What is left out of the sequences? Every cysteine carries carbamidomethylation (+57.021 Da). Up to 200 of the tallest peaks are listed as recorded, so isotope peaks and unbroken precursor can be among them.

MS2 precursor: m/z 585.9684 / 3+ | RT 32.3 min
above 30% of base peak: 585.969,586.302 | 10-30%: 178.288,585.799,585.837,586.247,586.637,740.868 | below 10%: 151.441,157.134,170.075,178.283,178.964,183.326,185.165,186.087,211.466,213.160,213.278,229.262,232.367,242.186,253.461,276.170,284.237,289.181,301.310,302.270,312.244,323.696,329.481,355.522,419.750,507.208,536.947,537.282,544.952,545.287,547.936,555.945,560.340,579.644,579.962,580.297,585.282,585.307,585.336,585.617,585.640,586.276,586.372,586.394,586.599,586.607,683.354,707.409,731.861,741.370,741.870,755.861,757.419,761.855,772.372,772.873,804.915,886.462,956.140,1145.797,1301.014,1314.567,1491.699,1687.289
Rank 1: FKDESGKEQFSGAVVK 0.90
Modified residues: none | Calculated monoisotopic mass: 1754.8839 Da | Precursor error: -0.3 ppm | Bonds covered: 6 of 15 | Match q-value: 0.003 | Neutral mass: 1754.883 Da
Peak assignments: 560.340: y6, 707.409: y7, 683.354: y13²⁺, 740.868: y14²⁺, 804.915: y15²⁺, 536.947: y15³⁺, 276.170: b2, 755.861: b14²⁺, 731.861: y14-H2O²⁺, 579.962: prec-H2O³⁺, 585.969: prec³⁺, 537.282: y15³⁺ M+1, 580.297: prec-H2O³⁺ M+1, 586.302: prec³⁺ M+1, 741.370: y14²⁺ M+1, 741.870: y14²⁺ M+2

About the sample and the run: Organism of origin: Escherichia coli. Sample details: fraction: peptide SEC fraction 11. Enzyme: trypsin. MS instrument: Orbitrap Fusion Lumos.